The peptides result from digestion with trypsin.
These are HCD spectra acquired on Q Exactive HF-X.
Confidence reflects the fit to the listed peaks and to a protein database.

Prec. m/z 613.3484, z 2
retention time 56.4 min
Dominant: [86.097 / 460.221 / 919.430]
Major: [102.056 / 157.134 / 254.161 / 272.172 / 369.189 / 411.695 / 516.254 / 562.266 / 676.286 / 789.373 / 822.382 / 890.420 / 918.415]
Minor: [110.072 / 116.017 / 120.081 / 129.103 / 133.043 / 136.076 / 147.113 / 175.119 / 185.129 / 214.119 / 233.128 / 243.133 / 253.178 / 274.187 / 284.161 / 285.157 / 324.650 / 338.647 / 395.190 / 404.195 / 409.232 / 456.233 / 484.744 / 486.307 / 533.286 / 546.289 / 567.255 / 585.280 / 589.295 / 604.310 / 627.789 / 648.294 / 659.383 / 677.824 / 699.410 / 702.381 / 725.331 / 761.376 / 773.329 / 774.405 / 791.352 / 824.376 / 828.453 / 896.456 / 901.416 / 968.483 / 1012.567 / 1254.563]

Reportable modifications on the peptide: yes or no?
No, nothing to report.

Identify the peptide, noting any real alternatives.
VNALENVTIPR
Conf.: 99%

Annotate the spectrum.
86.097 -> imm(L/I), 102.056 -> imm(E), 175.119 -> y1, 214.119 -> b2, 254.161 -> y2-H2O, 272.172 -> y2, 285.157 -> b3, 486.307 -> y4, 699.410 -> y6, 828.453 -> y7, 1012.567 -> y9

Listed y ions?
y1, y2, y4, y6, y7 and y9.

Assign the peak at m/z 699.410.
The ion at m/z 699.410 is y6, corresponding to the last 6 residues (NVTIPR), charge 1+.

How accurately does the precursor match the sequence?
Calculated m/z 613.3486 implies an error of -0.3 ppm.